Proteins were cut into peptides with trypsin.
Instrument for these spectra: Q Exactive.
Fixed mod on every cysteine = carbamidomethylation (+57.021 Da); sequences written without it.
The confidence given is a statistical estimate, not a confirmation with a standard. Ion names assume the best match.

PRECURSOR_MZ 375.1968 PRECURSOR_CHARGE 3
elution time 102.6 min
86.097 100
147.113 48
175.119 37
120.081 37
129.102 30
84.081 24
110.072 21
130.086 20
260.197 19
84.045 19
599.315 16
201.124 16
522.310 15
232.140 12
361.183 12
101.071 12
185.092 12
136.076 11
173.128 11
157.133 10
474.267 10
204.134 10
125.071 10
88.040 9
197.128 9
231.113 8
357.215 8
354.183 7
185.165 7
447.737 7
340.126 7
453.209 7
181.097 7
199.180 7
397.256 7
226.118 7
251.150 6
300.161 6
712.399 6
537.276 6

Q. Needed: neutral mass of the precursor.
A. 1122.569 Da, calculated as (m/z − 1.00728) × 3.

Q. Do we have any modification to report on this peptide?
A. No modification to report.

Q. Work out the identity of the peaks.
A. 147.113 is y1; 260.197 is y2; 397.256 is y3; 599.315 is y5; 300.161 is y5^2; 712.399 is y6; 129.102 is y1-H2O; 130.086 is y1-NH3; 447.737 is y8-NH3^2; 88.040 is a1; 185.092 is a2; 173.128 is internal LS-CO; 201.124 is internal LS; 226.118 is internal PQ; 251.150 is internal HL; 340.126 is internal SDH; 453.209 is internal LSDH; 84.045 is Imm-Q-NH3; 84.081 is Imm-K-NH3; 86.097 is Imm-L/I; 101.071 is Imm-Q; 110.072 is Imm-H

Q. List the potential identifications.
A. DPQALSDHLK (99%)

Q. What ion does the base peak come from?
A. The ion Imm-L/I accounts for m/z 86.097: the immonium ion of leucine or isoleucine.